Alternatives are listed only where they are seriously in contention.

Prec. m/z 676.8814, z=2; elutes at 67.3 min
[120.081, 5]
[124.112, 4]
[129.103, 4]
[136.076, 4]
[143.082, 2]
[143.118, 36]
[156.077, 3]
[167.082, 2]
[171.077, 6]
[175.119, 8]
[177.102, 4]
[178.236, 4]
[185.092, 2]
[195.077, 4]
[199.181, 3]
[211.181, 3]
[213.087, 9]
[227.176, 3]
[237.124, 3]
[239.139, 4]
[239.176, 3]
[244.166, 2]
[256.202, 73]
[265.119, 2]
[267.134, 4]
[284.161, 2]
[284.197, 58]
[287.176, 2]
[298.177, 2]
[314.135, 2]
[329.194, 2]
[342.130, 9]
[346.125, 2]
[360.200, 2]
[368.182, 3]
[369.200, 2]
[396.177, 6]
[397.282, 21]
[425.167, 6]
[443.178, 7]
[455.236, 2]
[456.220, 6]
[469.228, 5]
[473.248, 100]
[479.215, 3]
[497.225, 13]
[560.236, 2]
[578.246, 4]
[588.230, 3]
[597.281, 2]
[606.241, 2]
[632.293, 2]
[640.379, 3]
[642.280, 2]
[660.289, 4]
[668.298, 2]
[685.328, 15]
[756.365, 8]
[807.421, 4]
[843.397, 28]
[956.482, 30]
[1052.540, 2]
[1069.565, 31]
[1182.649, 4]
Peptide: (+57.02)-LLIISAPDPSNR (0.85)
Modified residues: carbamidomethylation on the N-terminus
Elemental formula: C59H101N17O19
Monoisotopic mass: 1351.7460 Da
Mass error: +1.7 ppm
Share of listed intensity explained: 74%
Bonds covered: 8 of 11
Annotation:
[120.081, 5] <unknown>
[124.112, 4] <unknown>
[129.103, 4] <unknown>
[136.076, 4] <unknown>
[143.082, 2] <unknown>
[143.118, 36] <a1>
[156.077, 3] <unknown>
[167.082, 2] <int. PS-H2O>
[171.077, 6] <unknown>
[175.119, 8] <y1>
[177.102, 4] <unknown>
[178.236, 4] <unknown>
[185.092, 2] <int. PS>
[195.077, 4] <unknown>
[199.181, 3] <int. LI-CO>
[211.181, 3] <unknown>
[213.087, 9] <int. PD>
[227.176, 3] <int. LI>
[237.124, 3] <unknown>
[239.139, 4] <unknown>
[239.176, 3] <unknown>
[244.166, 2] <unknown>
[256.202, 73] <a2>
[265.119, 2] <unknown>
[267.134, 4] <unknown>
[284.161, 2] <unknown>
[284.197, 58] <b2>
[287.176, 2] <unknown>
[298.177, 2] <unknown>
[314.135, 2] <unknown>
[329.194, 2] <unknown>
[342.130, 9] <unknown>
[346.125, 2] <unknown>
[360.200, 2] <unknown>
[368.182, 3] <unknown>
[369.200, 2] <unknown>
[396.177, 6] <unknown>
[397.282, 21] <b3>
[425.167, 6] <unknown>
[443.178, 7] <unknown>
[455.236, 2] <y4-H2O>
[456.220, 6] <y4-NH3>
[469.228, 5] <unknown>
[473.248, 100] <y4>
[479.215, 3] <unknown>
[497.225, 13] <unknown>
[560.236, 2] <unknown>
[578.246, 4] <unknown>
[588.230, 3] <unknown>
[597.281, 2] <unknown>
[606.241, 2] <unknown>
[632.293, 2] <unknown>
[640.379, 3] <unknown>
[642.280, 2] <unknown>
[660.289, 4] <unknown>
[668.298, 2] <y6-NH3>
[685.328, 15] <y6>
[756.365, 8] <y7>
[807.421, 4] <unknown>
[843.397, 28] <y8>
[956.482, 30] <y9>
[1052.540, 2] <y10-NH3>
[1069.565, 31] <y10>
[1182.649, 4] <y11>

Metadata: The specimen is from Homo sapiens. Sample conditions: material: nucleus pulposus; clinical group: adolescent idiopathic scoliosis (young, non-degenerated); treatment: ex vivo explant culture with heavy arginine and lysine in hypoxia (1% oxygen); time: 7 days; medium: arginine- and lysine-free alpha-MEM with 10% dialysed FBS, Arg6 and Lys4. Enzyme used for proteolysis: trypsin. The mass spectrometer used was Orbitrap Fusion Lumos, with HCD as the fragmentation method.